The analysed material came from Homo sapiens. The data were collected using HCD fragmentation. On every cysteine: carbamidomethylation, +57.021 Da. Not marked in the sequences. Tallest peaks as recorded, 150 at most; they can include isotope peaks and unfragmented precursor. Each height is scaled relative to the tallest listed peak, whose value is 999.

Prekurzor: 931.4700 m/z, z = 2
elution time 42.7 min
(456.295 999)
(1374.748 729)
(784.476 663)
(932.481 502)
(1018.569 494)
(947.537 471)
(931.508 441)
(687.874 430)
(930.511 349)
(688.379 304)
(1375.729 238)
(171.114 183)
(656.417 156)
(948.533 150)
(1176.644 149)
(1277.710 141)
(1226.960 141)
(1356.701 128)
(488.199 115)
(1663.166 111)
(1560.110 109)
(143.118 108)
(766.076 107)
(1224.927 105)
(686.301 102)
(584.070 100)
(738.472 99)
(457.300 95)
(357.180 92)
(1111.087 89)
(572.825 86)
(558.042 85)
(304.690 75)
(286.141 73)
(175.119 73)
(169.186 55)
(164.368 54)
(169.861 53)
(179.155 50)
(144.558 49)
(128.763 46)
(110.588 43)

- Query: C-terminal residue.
  It is arginine (R).

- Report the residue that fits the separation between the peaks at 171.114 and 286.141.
  The peaks are 115.027 apart, matching aspartate (D) with residue mass 115.027.

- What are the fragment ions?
  a2 143.118
b2 171.114
y1 175.119
b3 286.141
internal PTGT 357.180
y4 456.295
y4 isotope 457.300
b5 488.199
y6 656.417
b7 686.301
y14²⁺ 687.874
y14²⁺ isotope 688.379
y8 784.476
y9 947.537
y9 isotope 948.533
y10 1018.569
y12 1176.644
y13 1277.710
y14 1374.748

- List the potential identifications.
  GLDSDPTGTAYGASIPLAR
Confidence: very strong

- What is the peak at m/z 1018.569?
  The signal at m/z 1018.569 corresponds to y10, namely the last 10 residues (AYGASIPLAR), charge 1+.

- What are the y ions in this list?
  y1, y4, y6, y8, y9, y10, y12, y13 and y14.

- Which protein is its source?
  Sulfite oxidase, mitochondrial (SUOX, P51687), residues 320 to 338.

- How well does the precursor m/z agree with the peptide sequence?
  The expected m/z is 931.4682, making the error +2.0 ppm.